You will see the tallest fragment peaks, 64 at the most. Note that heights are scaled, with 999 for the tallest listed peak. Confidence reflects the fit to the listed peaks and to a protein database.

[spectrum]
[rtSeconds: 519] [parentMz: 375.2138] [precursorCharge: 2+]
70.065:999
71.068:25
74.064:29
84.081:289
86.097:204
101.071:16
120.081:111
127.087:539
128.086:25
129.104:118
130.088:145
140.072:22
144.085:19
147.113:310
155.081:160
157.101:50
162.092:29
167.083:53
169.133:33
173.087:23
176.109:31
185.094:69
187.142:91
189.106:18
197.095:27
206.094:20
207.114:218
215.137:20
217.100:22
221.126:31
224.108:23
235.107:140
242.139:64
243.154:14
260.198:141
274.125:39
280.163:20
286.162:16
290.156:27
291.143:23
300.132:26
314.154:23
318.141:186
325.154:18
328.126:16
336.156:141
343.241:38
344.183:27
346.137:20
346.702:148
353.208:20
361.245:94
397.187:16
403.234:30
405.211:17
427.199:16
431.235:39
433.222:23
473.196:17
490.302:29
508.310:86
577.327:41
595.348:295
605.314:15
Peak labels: y1 = 147.113; y2 = 260.198; y3 = 361.245; y4 = 508.310; y5 = 595.348; y6^2 = 346.702; b2 = 155.081; y1-H2O = 129.104; y1-NH3 = 130.088; y3-H2O = 343.241; y4-H2O = 490.302; y5-H2O = 577.327; b3-H2O = 224.108; a2 = 127.087; int(PS-H2O) = 167.083; int(PS) = 185.094; int(TI-CO) = 187.142; int(SF-CO) = 207.114; int(TI) = 215.137; int(SF-H2O) = 217.100; int(SF) = 235.107; int(SFT-H2O) = 318.141; int(SFT) = 336.156; Imm-P = 70.065; Imm-K-NH3 = 84.081; Imm-L/I = 86.097; Imm-F = 120.081; Imm-P+i = 71.068
Candidate sequences:
1. GPSFTIK	confident
PTMs: none
Error: +1.5 ppm
Matched intensity: 84%
Backbone bonds with an ion: 6 of 6
Protein: Outer dense fiber protein 3-B (LOC725444, A0A7M7MW81)
Location: 116-122
Protein's organism: Apis mellifera

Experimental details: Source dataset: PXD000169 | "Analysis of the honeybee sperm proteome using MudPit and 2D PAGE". This one is from Apis mellifera. Proteolysis was carried out with trypsin.